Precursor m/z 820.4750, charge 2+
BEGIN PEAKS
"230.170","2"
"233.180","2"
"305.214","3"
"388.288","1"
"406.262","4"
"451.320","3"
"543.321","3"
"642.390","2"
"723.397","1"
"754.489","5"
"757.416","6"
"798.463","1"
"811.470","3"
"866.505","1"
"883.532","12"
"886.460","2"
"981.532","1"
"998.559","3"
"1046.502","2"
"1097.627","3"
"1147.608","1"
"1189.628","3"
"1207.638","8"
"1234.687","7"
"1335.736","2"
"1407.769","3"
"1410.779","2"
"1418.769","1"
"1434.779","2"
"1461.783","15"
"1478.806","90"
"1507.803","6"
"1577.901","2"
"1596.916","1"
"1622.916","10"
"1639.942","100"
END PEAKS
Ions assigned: {"y1+ +K(+304.21)": 451.320, "y3+ +FR": 754.489, "y4+ +E": 883.532, "y5+ +D": 998.559, "y6+ +V": 1097.627, "y7+ +H": 1234.687, "b1+ +(+304.21)-T": 406.262, "b2+ +H": 543.321, "b3+ +V": 642.390, "b4+ +D": 757.416, "b5+ +E": 886.460, "b7+ +FR": 1189.628, "y4-NH3+": 866.505, "y5-NH3+": 981.532, "prec-H2O++": 811.470, "prec+": 1639.942, "intact tag": 305.214}
ID: (+304.21)-THVDEFRK(+304.21)
Assignment confidence: almost certain
Alternative assignments: none close
PTMs: a TMTpro tag on the N-terminus and a TMTpro tag on K8; Calculated monoisotopic mass: 1638.9339 Da; Explained intensity: 51%; Bonds covered: 6 of 7; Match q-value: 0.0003; Protein's organism: Python bivittatus; Observed mass: 1638.935 Da

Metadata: Sample organism: Python bivittatus. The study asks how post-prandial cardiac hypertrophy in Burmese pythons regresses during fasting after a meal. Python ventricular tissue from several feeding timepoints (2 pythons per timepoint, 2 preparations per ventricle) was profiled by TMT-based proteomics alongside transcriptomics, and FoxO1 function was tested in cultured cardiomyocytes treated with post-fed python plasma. Conditions of this sample: material: heart ventricle tissue; mixed: pooled feeding timepoints (TMT multiplex). Digestion of the proteins employed trypsin. These spectra were measured on Q Exactive HF-X. Where isotope peaks gave a fragment's charge, it was converted to its singly charged m/z.